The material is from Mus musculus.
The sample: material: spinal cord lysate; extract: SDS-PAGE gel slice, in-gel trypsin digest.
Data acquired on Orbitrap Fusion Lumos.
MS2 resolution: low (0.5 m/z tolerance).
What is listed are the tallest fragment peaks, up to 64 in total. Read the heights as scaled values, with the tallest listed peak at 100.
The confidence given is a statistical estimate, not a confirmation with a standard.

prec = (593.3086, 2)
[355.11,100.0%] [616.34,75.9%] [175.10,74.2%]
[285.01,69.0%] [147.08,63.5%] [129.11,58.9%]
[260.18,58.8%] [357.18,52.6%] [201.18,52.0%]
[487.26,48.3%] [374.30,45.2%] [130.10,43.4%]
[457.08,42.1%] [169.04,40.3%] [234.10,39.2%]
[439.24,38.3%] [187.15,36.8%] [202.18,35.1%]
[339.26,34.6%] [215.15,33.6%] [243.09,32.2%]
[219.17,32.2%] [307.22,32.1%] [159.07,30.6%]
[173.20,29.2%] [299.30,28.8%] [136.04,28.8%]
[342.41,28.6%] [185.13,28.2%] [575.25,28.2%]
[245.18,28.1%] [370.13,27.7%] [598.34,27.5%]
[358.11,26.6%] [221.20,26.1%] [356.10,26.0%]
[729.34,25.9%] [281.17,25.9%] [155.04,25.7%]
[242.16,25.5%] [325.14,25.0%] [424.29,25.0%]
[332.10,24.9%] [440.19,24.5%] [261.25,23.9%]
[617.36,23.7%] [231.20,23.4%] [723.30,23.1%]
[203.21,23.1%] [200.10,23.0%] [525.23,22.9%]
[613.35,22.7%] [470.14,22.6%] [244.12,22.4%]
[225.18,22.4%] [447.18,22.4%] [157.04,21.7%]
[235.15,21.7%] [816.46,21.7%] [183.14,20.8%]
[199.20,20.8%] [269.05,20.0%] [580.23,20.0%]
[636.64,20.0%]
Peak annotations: 147.08 (y1) | 260.18 (y2) | 374.30 (y3) | 487.26 (y4) | 616.34 (y5) | 729.34 (y6) | 816.46 (y7) | 169.04 (b2) | 370.13 (b4) | 457.08 (b5) | 129.11 (y1-H2O) | 242.16 (y2-H2O) | 598.34 (y5-H2O) | 617.36 (y5 13C)
Putative peptide: (-17.03)-QGSNSIEINIK [very strong, 99%]
Elemental formula: C50H84N14O19
Calculated mass: 1184.6037 Da
Error: -0.9 ppm
Intensity explained: 27%
From protein: LIM and calponin homology domains-containing protein 1 (Limch1, Q3UH68)
Location: 609-619
Neutral mass: 1184.603 Da